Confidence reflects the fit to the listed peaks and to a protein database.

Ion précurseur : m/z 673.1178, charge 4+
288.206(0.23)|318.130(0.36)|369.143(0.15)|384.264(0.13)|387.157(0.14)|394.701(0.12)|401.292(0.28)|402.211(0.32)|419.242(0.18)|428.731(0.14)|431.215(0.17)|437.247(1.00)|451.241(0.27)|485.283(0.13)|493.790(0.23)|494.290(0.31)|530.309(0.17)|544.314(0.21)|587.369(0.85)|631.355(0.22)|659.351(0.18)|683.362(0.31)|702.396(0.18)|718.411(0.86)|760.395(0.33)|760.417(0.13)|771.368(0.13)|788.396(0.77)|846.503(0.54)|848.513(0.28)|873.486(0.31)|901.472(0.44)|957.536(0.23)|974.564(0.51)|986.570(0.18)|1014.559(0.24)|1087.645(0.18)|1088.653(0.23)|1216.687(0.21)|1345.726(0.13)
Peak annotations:
y2	288.21
int(MW)	318.13
y3-NH3	384.26
b7 2+	394.70
y3	401.29
b4	402.21
int(MWI)	431.22
b8 2+	451.24
b5	530.31
y4	587.37
a6	631.36
b6	659.35
y5	718.41
a7	760.40
b7-NH3	771.37
b7	788.40
y6	846.50
a8	873.49
b8	901.47
y7-NH3	957.54
y7	974.56
a9	986.57
b9	1014.56
y8	1087.65
y8 isotope	1088.65
y9	1216.69
y10	1345.73
Likeliest peptide: SGTRKEELLTTQEELQKMWILR
Chance of being right: 99%
Other possibilities: none in contention
Elemental formula: C117H197N33O37S; Calculated mass: 2688.4269 Da; Error: +5.6 ppm; Explained intensity: 72%; Measured neutral mass: 2688.442 Da

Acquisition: Cleavage enzyme: trypsin.